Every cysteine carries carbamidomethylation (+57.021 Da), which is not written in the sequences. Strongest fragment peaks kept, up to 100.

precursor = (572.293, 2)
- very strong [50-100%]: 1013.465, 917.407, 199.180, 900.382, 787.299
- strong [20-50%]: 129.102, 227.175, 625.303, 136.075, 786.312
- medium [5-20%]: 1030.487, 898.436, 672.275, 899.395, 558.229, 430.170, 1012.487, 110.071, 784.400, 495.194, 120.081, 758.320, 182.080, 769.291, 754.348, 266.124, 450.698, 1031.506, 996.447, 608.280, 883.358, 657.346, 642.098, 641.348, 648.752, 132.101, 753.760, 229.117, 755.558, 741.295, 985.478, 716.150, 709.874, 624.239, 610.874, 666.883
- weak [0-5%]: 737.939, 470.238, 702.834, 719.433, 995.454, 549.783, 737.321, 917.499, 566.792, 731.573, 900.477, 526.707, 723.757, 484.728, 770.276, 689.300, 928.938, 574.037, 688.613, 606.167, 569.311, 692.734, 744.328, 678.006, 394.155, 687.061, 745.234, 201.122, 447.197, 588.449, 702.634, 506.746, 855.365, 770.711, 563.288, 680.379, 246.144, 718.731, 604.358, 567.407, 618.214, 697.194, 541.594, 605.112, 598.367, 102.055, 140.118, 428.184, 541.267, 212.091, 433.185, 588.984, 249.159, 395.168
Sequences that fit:
1. LLYEHQNNL, probability 99%
Formula: C51H78N14O16 | Monoisotopic mass: 1142.5720 Da | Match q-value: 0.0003 | From protein: Dynein regulatory complex subunit 4 (GAS8, O95995) | Residues: 105-113 | Observed mass: 1142.571 Da
Assigned peaks:
* 132.101 = y1
* 246.144 = y2
* 625.303 = y5
* 754.348 = y6
* 917.407 = y7
* 1030.487 = y8
* 227.175 = b2
* 784.400 = b6
* 898.436 = b7
* 1012.487 = b8
* 506.746 = b8^2
* 229.117 = y2-17
* 470.238 = y4-18
* 608.280 = y5-17
* 737.321 = y6-17
* 899.395 = y7-18
* 900.382 = y7-17
* 450.698 = y7-17^2
* 1013.465 = y8-17
* 995.454 = b8-17
* 199.180 = a2
* 563.288 = precursor-18^2
* 266.124 = internal HQ
* 395.168 = internal EHQ
* 430.170 = internal YEH
* 558.229 = internal YEHQ
* 102.055 = immonium E
* 110.071 = immonium H
* 136.075 = immonium Y

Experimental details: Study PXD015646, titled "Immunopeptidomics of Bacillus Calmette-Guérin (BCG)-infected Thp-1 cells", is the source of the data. Experimental condition: organism: Homo sapiens infected with Mycobacterium bovis BCG; strain: THP-1; material: macrophage-like cells (PMA-differentiated); treatment: infection with BCG-GFP; extract: HLA class I-bound peptides (W6/32 immunoprecipitation); fraction: pooled odd HPLC fractions. The samples were not digested with a protease. What were the spectra measured on? Orbitrap Fusion Lumos.